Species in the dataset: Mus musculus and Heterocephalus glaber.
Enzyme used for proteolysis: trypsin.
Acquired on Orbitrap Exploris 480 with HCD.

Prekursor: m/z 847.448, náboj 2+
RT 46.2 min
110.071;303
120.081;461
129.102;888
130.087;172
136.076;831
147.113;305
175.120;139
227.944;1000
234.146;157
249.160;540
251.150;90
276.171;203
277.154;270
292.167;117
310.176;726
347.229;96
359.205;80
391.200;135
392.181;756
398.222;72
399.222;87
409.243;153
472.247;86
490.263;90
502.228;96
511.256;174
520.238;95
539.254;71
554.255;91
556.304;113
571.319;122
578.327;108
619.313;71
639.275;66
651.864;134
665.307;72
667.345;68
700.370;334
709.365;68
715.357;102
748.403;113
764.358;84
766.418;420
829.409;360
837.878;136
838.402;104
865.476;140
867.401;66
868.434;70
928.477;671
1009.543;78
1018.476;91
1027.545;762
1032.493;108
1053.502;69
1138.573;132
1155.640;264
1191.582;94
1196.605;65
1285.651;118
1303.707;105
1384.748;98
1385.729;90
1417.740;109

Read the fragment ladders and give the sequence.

Precursor neutral mass is 1692.881 Da (m/z 847.448, charge state 2+).

For the y series, read from the C-terminus and start from water plus a proton (19.018):
y1 147.113: +128.095 = K
y2 310.176: +163.063 = Y
y3 409.243: +99.067 = V
y4 556.304: +147.061 = F
y6 700.370: +144.066 = possibly G + S
y7 829.409: +129.039 = E
y8 928.477: +99.068 = V
y9 1027.545: +99.068 = V
y10 1155.640: +128.095 = K
y12 1417.740: +262.100 = possibly D + F, or M + M
Step from the final y ion to the whole peptide (MH+): 276.15 = possibly L/I + Y

The b-ion series, read from the N-terminus, with a start of 1.007 (one proton):
b2 277.154: +276.147 = possibly L/I + Y
b3 392.181: +115.027 = D
b4 539.254: +147.073 = F
b5 667.345: +128.091 = K
b6 766.418: +99.073 = V
b7 865.476: +99.058 = V
b ion 1138.573: +273.097 = possibly C(+57.02) + L/I, or S + W
b ion 1285.651: +147.078 = F
What remains between the final b ion and the whole peptide (MH+, less water)? 390.23 = a gap, left open

From these steps alone: <gap 276.147>DFKVVE<gap 144.066>FVYK.

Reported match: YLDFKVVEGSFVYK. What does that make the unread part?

276.147 Da is YL, whose residues add up to 276.147.
144.066 Da is GS, whose residues add up to 144.053.
Its calculated mass is 1692.876 Da, and the precursor gives 1692.881.

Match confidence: 0.99
Fragment matches:
m/z 120.081: immonium F
m/z 129.102: y1-H2O
m/z 130.087: y1-NH3
m/z 136.076: immonium Y
m/z 147.113: y1
m/z 249.160: a2
m/z 276.171: internal-FK
m/z 277.154: b2
m/z 292.167: y2-H2O
m/z 310.176: y2
m/z 391.200: internal-DFK
m/z 392.181: b3
m/z 409.243: y3
m/z 490.263: internal-DFKV
m/z 511.256: a4
m/z 539.254: b4
m/z 556.304: y4
m/z 578.327: y10²⁺
m/z 651.864: y11²⁺
m/z 667.345: b5
m/z 700.370: y6
m/z 709.365: y12²⁺
m/z 748.403: b6-H2O
m/z 766.418: b6
m/z 829.409: y7
m/z 865.476: b7
m/z 928.477: y8
m/z 1009.543: y9-H2O
m/z 1027.545: y9
m/z 1138.573: b10
m/z 1155.640: y10
m/z 1285.651: b11
m/z 1417.740: y12